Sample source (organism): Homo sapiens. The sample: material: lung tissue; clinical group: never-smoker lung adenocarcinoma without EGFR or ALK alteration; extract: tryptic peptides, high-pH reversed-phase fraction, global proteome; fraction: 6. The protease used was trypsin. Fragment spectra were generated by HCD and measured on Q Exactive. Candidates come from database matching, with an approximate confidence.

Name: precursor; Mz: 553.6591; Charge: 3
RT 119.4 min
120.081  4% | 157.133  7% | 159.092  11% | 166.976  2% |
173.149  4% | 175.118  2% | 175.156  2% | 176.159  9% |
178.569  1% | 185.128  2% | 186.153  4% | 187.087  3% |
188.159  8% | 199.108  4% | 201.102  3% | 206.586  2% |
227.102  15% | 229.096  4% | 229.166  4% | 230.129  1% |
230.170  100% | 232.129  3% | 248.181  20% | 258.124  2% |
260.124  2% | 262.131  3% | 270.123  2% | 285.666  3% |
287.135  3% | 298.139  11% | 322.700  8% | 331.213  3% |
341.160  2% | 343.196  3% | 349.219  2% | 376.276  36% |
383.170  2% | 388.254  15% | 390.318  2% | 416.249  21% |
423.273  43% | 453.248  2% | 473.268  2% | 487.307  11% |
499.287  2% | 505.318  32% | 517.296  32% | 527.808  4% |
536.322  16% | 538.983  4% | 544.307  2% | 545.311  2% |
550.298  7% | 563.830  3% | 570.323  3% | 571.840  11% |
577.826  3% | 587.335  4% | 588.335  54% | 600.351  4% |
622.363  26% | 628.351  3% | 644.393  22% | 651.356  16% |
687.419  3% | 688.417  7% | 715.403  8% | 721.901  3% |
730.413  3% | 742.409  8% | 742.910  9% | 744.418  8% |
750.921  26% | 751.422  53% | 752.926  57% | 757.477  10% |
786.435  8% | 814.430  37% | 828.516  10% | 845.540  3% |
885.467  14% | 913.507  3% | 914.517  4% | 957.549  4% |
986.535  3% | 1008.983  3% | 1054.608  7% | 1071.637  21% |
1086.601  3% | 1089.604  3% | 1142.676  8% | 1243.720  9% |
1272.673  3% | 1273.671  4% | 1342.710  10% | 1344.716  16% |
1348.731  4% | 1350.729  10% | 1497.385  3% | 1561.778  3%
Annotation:
y(1) 376.276
y(2) 505.318
y(3)++ 331.213
y(5) 845.540
y(5)++ 423.273
y(7) 1071.637
y(7)++ 536.322
y(8) 1142.676
y(8)++ 571.840
y(9) 1243.720
y(9)++ 622.363
b(1) 416.249
b(2) 517.296
b(3) 588.335
b(5) 814.430
b(6) 885.467
b(8)++ 577.826
y(2)-H2O 487.307
y(3)-NH3 644.393
y(3)-NH3++ 322.700
y(4)-NH3 757.477
y(5)-NH3 828.516
y(6)-NH3 957.549
y(7)-NH3 1054.608
y(7)-NH3++ 527.808
b(2)-H2O 499.287
b(3)-H2O 570.323
a(1) 388.254
a(5) 786.435
AL-CO internal 157.133
AL internal 185.128
PE-CO internal 199.108
PE internal 227.102
APE internal 298.139
W immonium 159.092
intact tag 230.170
Candidates:
#1 [+229.1629]-WTAPEALREK[+229.1629] (prob. 99%)
Mods: a TMT 6/10/11-plex tag on the N-terminus and a TMT 6/10/11-plex tag on K10; Formula: C70[13C]8H125N17[15N]2O20; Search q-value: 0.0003; From protein: Tyrosine-protein kinase CSK (CSK, P41240); Taxon: Homo sapiens; Measured neutral mass: 1657.955 Da